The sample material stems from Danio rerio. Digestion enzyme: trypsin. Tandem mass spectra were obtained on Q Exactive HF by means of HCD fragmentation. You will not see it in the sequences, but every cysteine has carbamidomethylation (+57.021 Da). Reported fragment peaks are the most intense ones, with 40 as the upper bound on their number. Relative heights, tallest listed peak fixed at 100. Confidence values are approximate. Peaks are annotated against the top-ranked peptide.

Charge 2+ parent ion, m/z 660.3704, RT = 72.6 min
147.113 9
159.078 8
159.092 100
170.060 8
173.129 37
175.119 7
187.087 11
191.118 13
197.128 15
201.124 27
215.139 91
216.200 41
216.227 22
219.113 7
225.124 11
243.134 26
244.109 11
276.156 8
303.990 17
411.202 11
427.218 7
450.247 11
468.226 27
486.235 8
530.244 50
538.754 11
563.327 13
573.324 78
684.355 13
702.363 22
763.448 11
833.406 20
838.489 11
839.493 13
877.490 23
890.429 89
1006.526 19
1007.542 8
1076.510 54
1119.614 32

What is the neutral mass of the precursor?
The expression (m/z − 1.00728) × 2 evaluates to 1318.726 Da.

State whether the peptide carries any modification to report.
No, none.

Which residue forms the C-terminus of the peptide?
That is arginine (R).

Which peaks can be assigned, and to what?
- y1, 175.119
- y3, 450.247
- y4, 563.327
- y6, 763.448
- y7, 877.490
- y8, 1006.526
- y9, 1119.614
- b2, 201.124
- a2, 173.129

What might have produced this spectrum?
TVLENTVLFQR
Chance of being right: 0.99
Other contenders: none found
Likely also present: EIWGMEPSLEK [z=2] - y1 147.113, b2 243.134, y2 276.156, b4 486.235, y5 573.324, y6 702.363, y7 833.406, y8 890.429, y9 1076.510